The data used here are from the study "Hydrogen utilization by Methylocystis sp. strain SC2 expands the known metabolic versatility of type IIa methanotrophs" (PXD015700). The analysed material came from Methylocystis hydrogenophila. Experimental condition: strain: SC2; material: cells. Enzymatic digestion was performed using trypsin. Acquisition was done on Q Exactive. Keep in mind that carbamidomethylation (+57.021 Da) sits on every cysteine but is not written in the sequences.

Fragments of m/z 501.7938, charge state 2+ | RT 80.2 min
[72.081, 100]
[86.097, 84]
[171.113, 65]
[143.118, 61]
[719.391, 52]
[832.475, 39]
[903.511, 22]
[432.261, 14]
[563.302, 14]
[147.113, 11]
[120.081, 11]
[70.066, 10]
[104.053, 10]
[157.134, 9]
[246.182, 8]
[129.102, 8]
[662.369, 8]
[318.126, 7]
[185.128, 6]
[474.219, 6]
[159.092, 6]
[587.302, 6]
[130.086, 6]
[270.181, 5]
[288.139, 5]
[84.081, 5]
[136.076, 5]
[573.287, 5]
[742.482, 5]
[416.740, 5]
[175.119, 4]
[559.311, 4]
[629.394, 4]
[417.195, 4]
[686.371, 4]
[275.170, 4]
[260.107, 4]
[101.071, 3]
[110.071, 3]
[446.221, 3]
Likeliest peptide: VALGVMWVK 99%
Molecular formula: C48H79N11O10S
Error: -0.2 ppm
Explained intensity: 88%
Backbone bonds with an ion: 8 of 8
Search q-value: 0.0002
Measured neutral mass: 1001.573 Da
Order taken from the database: none
Ion assignments:
ion	m/z
imm. V	72.081
imm. K-NH3	84.081
imm. L/I	86.097
imm. M	104.053
y(1)-H2O	129.102
y(1)-NH3	130.086
a(2)	143.118
y(1)	147.113
internal-AL-CO	157.134
imm. W	159.092
b(2)	171.113
internal-AL	185.128
y(2)	246.182
internal-LGV	270.181
internal-GVM	288.139
internal-MW	318.126
y(7)++	416.740
internal-VMW	417.195
y(3)	432.261
internal-GVMW	474.219
y(4)	563.302
y(5)	662.369
y(6)	719.391
y(7)	832.475
y(8)	903.511